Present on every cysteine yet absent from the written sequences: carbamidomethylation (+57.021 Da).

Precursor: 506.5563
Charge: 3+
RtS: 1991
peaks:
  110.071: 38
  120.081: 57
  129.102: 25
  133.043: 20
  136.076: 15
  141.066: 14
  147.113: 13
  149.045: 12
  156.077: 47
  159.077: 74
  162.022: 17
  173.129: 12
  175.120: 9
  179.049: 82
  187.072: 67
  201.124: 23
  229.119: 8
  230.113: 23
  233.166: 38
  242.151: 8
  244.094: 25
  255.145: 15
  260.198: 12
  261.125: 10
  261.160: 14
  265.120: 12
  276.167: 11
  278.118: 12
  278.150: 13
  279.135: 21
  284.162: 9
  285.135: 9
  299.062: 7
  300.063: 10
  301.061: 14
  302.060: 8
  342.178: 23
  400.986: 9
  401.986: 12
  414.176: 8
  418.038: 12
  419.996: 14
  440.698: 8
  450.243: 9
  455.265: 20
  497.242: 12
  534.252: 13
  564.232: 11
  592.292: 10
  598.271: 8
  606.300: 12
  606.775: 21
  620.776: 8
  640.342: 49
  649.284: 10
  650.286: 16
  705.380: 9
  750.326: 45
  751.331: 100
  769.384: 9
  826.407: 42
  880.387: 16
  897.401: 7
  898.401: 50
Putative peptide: HFEHMKDDSIVC [fair]
Precursor neutral mass: 1516.647 Da
Ions assigned:
ion	m/z
imm(H)	110.071
imm(F)	120.081
imm(C(cam))	133.043
y_1	179.049
y_2	278.118
b_2	285.135
b_3	414.176
b_9^2	564.232
b_10^2	620.776

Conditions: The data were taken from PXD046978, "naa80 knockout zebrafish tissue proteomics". The sample was sourced from Danio rerio. Conditions of this sample: material: gut; genotype: wild type. enzyme=trypsin. Which instrument and fragmentation? Orbitrap Exploris 480 and HCD.